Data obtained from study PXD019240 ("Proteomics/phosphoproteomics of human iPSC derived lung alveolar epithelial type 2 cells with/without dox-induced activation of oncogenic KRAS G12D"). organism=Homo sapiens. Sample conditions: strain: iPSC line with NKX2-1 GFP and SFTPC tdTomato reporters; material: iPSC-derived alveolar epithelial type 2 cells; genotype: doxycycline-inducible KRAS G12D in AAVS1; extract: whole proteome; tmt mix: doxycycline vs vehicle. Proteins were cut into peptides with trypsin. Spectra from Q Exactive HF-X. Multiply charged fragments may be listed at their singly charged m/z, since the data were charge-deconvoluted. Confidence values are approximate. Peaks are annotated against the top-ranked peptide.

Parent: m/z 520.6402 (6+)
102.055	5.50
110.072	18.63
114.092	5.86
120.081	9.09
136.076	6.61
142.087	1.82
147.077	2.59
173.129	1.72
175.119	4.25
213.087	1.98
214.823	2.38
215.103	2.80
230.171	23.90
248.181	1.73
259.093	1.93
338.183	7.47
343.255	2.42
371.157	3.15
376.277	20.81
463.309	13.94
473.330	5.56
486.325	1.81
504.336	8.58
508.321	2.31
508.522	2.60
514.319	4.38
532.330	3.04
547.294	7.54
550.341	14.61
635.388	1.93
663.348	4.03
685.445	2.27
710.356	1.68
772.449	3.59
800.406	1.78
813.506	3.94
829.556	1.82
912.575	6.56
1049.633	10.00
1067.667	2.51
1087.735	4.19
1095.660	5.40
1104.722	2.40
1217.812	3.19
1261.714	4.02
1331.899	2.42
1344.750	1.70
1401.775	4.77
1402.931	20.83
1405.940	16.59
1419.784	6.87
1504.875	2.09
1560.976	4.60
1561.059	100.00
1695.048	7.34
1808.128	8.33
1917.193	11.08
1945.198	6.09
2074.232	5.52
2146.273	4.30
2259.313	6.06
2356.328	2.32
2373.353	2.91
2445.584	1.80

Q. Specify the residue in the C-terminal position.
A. Lysine (K).

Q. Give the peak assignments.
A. y1 +K(+229.16) = 376.277, y2 +Q = 504.336, b3 +(+229.16)-K(+229.16)LE = 829.556, b5 +EH = 1095.660, b8 +LEK(+229.16) = 1695.048, b9 +L = 1808.128, b10 +H = 1945.198, b11 +E = 2074.232, b13 +AN = 2259.313, b14 +N = 2373.353, y2-H2O = 486.325, b14-NH3 = 2356.328, a5 = 1067.667, a10 = 1917.193, imm E = 102.055, imm H = 110.072, tag ion = 230.171

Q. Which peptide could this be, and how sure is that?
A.
1) (+229.16)-K(+229.16)LEEHLEK(+229.16)LHEANNELQK(+229.16) (confidence 0.98)